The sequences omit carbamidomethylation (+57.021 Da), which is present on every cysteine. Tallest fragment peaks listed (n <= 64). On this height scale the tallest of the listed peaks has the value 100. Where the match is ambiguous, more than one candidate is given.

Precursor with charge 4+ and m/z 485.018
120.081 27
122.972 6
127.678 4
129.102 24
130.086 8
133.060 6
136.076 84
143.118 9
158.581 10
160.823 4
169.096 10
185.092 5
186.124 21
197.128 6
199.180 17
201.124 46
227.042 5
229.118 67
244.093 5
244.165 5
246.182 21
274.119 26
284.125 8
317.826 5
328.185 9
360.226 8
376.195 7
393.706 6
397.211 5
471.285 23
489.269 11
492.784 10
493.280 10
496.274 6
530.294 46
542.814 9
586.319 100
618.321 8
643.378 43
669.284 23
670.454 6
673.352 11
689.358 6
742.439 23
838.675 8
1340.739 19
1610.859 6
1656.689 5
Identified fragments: y_4 = 360.226, y_5 +E = 489.269, y_6 +P = 586.319, y_7 +S = 673.352, y_1-H2O = 129.102, y_1-NH3 = 130.086, y_2-NH3 = 201.124, b_9-H2O++ = 492.784, b_9-NH3++ = 493.280, b_10-NH3++ = 542.814, internal-PAD = 284.125, Imm-Y = 136.076
Rank 1: QLVHLKPADVYSPEAAAK (60%); alternatively something unlisted (40%)
Precursor neutral mass: 1936.043 Da

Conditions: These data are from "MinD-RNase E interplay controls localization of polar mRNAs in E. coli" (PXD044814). Species: Escherichia coli. Proteolytic enzyme: trypsin. The mass spectrometer was Q Exactive Plus. Processing: isotope clusters collapsed and converted to charge 1; other peaks left as measured.